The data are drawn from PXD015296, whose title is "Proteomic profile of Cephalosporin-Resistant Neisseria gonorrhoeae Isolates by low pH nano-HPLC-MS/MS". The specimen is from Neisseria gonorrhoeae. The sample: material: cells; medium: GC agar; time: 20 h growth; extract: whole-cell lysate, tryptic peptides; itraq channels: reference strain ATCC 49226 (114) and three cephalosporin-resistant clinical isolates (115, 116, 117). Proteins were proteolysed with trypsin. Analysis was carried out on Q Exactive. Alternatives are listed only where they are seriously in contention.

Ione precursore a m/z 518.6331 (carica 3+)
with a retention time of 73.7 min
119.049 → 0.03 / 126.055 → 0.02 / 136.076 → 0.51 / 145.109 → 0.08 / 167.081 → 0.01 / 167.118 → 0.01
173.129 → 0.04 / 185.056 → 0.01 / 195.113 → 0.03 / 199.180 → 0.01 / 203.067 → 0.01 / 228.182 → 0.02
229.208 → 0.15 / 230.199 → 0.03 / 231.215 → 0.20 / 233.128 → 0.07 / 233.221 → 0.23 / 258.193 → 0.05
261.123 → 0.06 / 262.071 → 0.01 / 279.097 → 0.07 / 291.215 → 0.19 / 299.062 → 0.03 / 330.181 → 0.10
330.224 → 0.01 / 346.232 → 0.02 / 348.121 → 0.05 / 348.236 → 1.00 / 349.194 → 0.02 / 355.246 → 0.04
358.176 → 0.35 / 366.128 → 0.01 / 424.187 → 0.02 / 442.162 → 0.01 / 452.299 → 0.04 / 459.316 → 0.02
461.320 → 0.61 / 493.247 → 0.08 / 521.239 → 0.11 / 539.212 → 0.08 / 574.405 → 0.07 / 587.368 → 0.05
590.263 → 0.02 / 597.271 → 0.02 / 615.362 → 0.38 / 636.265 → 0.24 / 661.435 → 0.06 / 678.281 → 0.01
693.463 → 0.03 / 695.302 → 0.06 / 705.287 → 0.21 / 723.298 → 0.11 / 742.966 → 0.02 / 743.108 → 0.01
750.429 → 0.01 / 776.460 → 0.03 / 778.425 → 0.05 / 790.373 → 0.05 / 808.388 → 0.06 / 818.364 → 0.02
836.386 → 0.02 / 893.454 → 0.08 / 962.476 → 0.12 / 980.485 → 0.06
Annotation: 291.215 y1 +K[iTRAQ4plex]; 348.236 y2 +G; 461.320 y3 +I; 574.405 y4 +L; 661.435 y5 +S; 776.460 y6 +D; 258.193 b1 +[iTRAQ4plex]-I; 355.246 b2 +P; 452.299 b3 +P; 615.362 b4 +Y; 778.425 b5 +Y; 893.454 b6 +D; 980.485 b7 +S; 330.224 y2-H2O; 962.476 b7-H2O; 230.199 a1; 587.368 a4; 750.429 a5; 167.118 PP-CO internal; 185.056 DS-H2O internal; 195.113 PP internal; 203.067 DS internal; 233.128 PY-CO internal; 261.123 PY internal; 279.097 YD internal; 348.121 YDS-H2O internal; 358.176 PPY internal; 366.128 YDS internal; 424.187 PYY internal; 442.162 YYD internal; 521.239 PPYY internal; 539.212 PYYD internal; 636.265 PPYYD internal; 723.298 PPYYDS internal; 136.076 immonium Y; 145.109 whole tag
ID: [iTRAQ4plex]-IPPYYDSLIGK[iTRAQ4plex] [confident, 99%]
Molecular formula: C69[13C]6H116N14[15N]2O19; Theoretical neutral mass: 1552.8745 Da; Precursor mass error: +1.9 ppm; Share of listed intensity explained: 76%; Bond coverage: 10 of 10; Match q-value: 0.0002; Residues whose order the peaks leave open: none